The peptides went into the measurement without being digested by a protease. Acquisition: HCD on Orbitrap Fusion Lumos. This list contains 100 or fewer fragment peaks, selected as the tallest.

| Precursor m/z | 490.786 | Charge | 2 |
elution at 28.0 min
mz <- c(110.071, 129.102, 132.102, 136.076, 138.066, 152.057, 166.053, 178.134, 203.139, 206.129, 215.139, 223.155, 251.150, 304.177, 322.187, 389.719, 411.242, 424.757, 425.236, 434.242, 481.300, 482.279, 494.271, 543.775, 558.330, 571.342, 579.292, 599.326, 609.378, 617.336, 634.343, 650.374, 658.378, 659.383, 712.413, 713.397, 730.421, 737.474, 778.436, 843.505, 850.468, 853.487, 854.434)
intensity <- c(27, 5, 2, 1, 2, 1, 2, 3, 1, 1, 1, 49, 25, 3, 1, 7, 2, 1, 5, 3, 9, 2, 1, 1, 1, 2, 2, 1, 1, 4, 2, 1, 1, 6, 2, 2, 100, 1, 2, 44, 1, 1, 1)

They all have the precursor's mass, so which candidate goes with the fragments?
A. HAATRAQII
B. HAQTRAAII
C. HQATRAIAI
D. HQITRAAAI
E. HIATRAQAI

Which one? E, HIATRAQAI. Matching b and y ions: 3 for A, 3 for B, 6 for C, 6 for D and 12 for E.

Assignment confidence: 98%
Peak annotations: 132.102 y1, 203.139 y2, 558.330 y5, 659.383 y6, 730.421 y7, 843.505 y8, 251.150 b2, 322.187 b3, 650.374 b6, 778.436 b7, 389.719 b7²⁺, 425.236 b8²⁺, 712.413 y7-H2O, 713.397 y7-NH3, 304.177 b3-H2O, 223.155 a2, 110.071 H immonium